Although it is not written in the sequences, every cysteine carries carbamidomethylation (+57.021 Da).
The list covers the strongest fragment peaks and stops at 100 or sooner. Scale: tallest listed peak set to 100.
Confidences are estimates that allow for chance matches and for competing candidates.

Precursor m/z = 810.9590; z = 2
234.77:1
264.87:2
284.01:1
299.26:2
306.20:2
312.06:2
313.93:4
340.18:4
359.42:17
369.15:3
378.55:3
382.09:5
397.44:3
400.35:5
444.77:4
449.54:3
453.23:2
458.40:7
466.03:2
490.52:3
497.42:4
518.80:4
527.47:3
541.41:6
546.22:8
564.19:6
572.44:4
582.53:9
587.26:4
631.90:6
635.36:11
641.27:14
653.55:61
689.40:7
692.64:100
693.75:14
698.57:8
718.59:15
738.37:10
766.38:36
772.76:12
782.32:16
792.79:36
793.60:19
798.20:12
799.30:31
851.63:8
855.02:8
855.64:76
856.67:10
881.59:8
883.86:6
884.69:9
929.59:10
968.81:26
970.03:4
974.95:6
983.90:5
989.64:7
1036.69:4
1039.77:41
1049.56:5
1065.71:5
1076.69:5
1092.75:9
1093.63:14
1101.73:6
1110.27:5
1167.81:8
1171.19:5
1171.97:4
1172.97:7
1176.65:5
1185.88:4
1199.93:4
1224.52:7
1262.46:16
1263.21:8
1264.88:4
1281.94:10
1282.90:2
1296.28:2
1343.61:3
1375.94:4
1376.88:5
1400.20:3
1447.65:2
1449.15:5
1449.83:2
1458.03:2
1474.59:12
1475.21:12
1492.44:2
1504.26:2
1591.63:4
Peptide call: (+26)-EALGGQALYPHVLVK
Confidence: good
Error: -0.0 ppm
Protein: Heterogeneous nuclear ribonucleoprotein U-like protein 1 (HNRNPUL1, Q9BUJ2)
Observed mass: 1619.903 Da
Residues the ladder does not order: E1-L3, P10-H11, V14-K15
Peak labels: {"340.18": "b3", "359.42": "y3", "397.44": "b4", "458.40": "y4", "582.53": "b6", "635.36": "b7-H2O", "653.55": "b7", "692.64": "y6", "693.75": "y6 M+1", "738.37": "b14++ or a8", "766.38": "b8", "855.64": "y7", "856.67": "y7 M+1", "929.59": "b9", "968.81": "y8", "1039.77": "y9", "1167.81": "y10", "1264.88": "y12-NH3", "1281.94": "y12", "1282.90": "y12 M+1", "1375.94": "b13"}

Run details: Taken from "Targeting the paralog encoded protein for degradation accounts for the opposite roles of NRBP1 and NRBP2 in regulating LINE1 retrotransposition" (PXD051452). The origin of the sample is Homo sapiens. Sample details: strain: MCF-7; material: cells; extract: immunoprecipitate, in-gel trypsin digest. Proteolysis: trypsin. MS2 resolution: low (0.5 m/z tolerance).